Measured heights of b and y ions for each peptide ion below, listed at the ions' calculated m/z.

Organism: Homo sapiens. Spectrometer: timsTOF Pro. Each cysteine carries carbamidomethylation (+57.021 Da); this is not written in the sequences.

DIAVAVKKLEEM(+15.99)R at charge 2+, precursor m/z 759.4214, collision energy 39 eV
300.155; 293 "b3"
399.224; 779 "b4"
470.261; 600 "b5"
569.329; 1000 "b6"
580.240; 300 "y4"
949.514; 559 "y7"
1048.582; 135 "y8"
1119.619; 272 "y9"

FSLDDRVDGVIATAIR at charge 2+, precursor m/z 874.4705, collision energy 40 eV
359.240; 467 "y3"
460.288; 433 "y4"
531.325; 433 "y5"
644.409; 433 "y6"
734.347; 525 "b6"
743.477; 100 "y7"
800.499; 1000 "y8"
833.415; 325 "b7"
915.526; 408 "y9"
948.442; 208 "b8"
1005.464; 175 "b9"
1014.594; 200 "y10"

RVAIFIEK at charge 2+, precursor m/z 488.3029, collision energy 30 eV
256.177; 153 "b2"
276.155; 85 "y2"
327.214; 85 "b3"
389.239; 98 "y3"
440.298; 497 "b4"
536.308; 92 "y4"
587.366; 1000 "b5"
649.392; 80 "y5"
700.450; 338 "b6"
720.429; 92 "y6"
819.497; 65 "y7"
829.493; 251 "b7"

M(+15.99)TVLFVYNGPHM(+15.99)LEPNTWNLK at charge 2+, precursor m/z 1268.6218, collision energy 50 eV
249.090; 247 "b2"
348.159; 129 "b3"
461.243; 731 "b4"
608.311; 527 "b5"
661.367; 108 "y5"
707.380; 495 "b6"
872.462; 634 "y7"
984.486; 312 "b8"
1041.507; 1000 "b9"
1261.625; 473 "y10"
1275.619; 419 "b11"

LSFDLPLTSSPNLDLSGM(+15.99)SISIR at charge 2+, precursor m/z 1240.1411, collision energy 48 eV
288.203; 403 "y2"
375.235; 278 "y3"
463.219; 921 "b4"
488.319; 167 "y4"
575.351; 188 "y5"
576.303; 1000 "b5"
673.356; 393 "b6"
722.387; 178 "y6"
779.408; 325 "y7"
786.440; 330 "b7"
866.440; 115 "y8"
887.487; 58 "b8"
974.519; 136 "b9"
979.524; 162 "y9"
1061.551; 194 "b10"
1207.635; 272 "y11"
1272.647; 52 "b12"
1321.678; 63 "y12"
1385.731; 120 "b13"
1418.731; 58 "y13"
1500.758; 131 "b14"
1505.763; 167 "y14"
1592.795; 188 "y15"

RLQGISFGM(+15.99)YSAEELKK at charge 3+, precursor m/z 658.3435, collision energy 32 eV
259.171; 163 "y4++"
270.192; 255 "b2"
275.208; 350 "y2"
328.198; 399 "b6++"
359.211; 202 "y6++"
388.292; 213 "y3"
398.251; 167 "b3"
401.732; 468 "b7++"
402.727; 316 "y7++"
430.243; 449 "b8++"
455.272; 217 "b4"
484.258; 251 "y8++"
503.761; 179 "b9++"
517.334; 259 "y4"
557.776; 182 "y9++"
568.357; 624 "b5"
586.287; 460 "y10++"
628.808; 323 "b11++"
646.377; 399 "y5"
655.389; 1000 "b6"
659.821; 205 "y11++"
664.327; 91 "b12++"
703.337; 297 "y12++"
717.414; 646 "y6"
728.848; 259 "b13++"
802.457; 106 "b7"
804.446; 955 "y7"
859.478; 620 "b8"
967.509; 323 "y8"
1006.514; 198 "b9"
1114.545; 42 "y9"
1169.577; 243 "b10"
1171.566; 213 "y10"
1318.635; 84 "y11"

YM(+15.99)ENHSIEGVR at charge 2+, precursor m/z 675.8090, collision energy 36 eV
311.106; 351 "b2"
440.149; 974 "b3"
554.192; 870 "b4"
660.367; 1000 "y6"
691.250; 688 "b5"
797.426; 520 "y7"
911.469; 714 "y8"
1040.512; 831 "y9"
1077.431; 156 "b9"
1176.499; 571 "b10"

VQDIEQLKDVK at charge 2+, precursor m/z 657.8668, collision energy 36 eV
228.134; 241 "b2"
246.181; 195 "y2"
343.161; 1000 "b3"
361.208; 226 "y3"
456.245; 140 "b4"
489.303; 302 "y4"
585.288; 132 "b5"
602.387; 254 "y5"
713.346; 127 "b6"
730.446; 317 "y6"
826.430; 160 "b7"
859.488; 355 "y7"
972.572; 188 "y8"
1069.552; 91 "b9"
1087.599; 447 "y9"
1168.621; 81 "b10"
1215.658; 56 "y10"

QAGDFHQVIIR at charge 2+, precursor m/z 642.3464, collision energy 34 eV
288.203; 516 "y2"
372.151; 333 "b4"
401.287; 807 "y3"
500.355; 484 "y4"
519.220; 134 "b5"
628.414; 1000 "y5"
656.279; 263 "b6"
765.473; 914 "y6"
784.337; 140 "b7"
883.406; 54 "b8"
912.541; 511 "y7"
996.490; 323 "b9"
1027.568; 263 "y8"
1084.590; 414 "y9"
1109.574; 108 "b10"
1155.627; 118 "y10"

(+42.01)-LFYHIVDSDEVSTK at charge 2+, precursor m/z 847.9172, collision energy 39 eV
248.160; 359 "y2"
303.170; 396 "b2"
335.193; 504 "y3"
434.261; 437 "y4"
466.234; 367 "b3"
563.304; 300 "y5"
603.293; 1000 "b4"
678.330; 185 "y6"
716.377; 481 "b5"
765.362; 200 "y7"
815.445; 241 "b6"
880.389; 326 "y8"
930.472; 241 "b7"
979.458; 426 "y9"
1017.504; 163 "b8"
1092.542; 174 "y10"
1132.531; 296 "b9"
1229.601; 122 "y11"
1261.573; 215 "b10"
1360.642; 85 "b11"
1392.664; 233 "y12"

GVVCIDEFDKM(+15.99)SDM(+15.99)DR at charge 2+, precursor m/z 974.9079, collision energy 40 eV
437.181; 1000 "y3"
529.280; 219 "b5"
552.208; 125 "y4"
639.240; 115 "y5"
644.307; 646 "b6"
773.350; 104 "b7"
786.276; 375 "y6"
914.371; 448 "y7"
1029.398; 635 "y8"
1035.445; 531 "b9"
1163.540; 229 "b10"
1176.466; 542 "y9"